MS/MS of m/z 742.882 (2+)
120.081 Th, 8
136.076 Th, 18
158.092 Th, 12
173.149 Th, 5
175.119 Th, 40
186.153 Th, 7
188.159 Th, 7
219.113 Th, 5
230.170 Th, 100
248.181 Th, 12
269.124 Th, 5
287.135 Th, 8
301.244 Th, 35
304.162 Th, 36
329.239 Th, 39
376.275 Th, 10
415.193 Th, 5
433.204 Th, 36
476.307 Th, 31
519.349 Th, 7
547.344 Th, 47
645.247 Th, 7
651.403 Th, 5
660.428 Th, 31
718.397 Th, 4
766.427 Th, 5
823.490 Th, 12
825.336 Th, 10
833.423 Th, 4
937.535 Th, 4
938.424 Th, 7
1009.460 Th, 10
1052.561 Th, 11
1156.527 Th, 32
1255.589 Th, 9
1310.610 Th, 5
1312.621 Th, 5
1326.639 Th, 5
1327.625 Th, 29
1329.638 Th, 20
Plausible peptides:
  [TMT6plex]-VFALYNDEER: very high
Modified residues: a TMT 6/10/11-plex tag on the N-terminus; Calculated mass: 1483.7510 Da; Matched intensity: 80%; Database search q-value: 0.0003; Observed mass: 1483.749 Da; Stretches of unproven order: none
Identified fragments: 120.08 -> imm(F), 136.08 -> imm(Y), 158.09 -> y1-NH3+, 175.12 -> y1+, 219.11 -> internal-FA, 230.17 -> intact tag, 287.14 -> y2-NH3+, 301.24 -> a1+, 304.16 -> y2+, 329.24 -> b1+, 415.19 -> y3-H2O+, 433.20 -> y3+, 476.31 -> b2+, 519.35 -> a3+, 547.34 -> b3+, 645.25 -> y5-NH3+, 660.43 -> b4+, 823.49 -> b5+, 825.34 -> y6+, 937.54 -> b6+, 938.42 -> y7+, 1009.46 -> y8+, 1052.56 -> b7+, 1156.53 -> y9+

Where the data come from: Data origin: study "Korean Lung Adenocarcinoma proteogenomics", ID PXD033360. The biological source of the sample is Homo sapiens. Recorded for this sample: material: lung tissue; clinical group: never-smoker lung adenocarcinoma without EGFR or ALK alteration; extract: tryptic peptides, high-pH reversed-phase fraction, global proteome; fraction: 22. Protease for the digest: trypsin. Tandem mass spectra were obtained on Q Exactive by means of HCD fragmentation.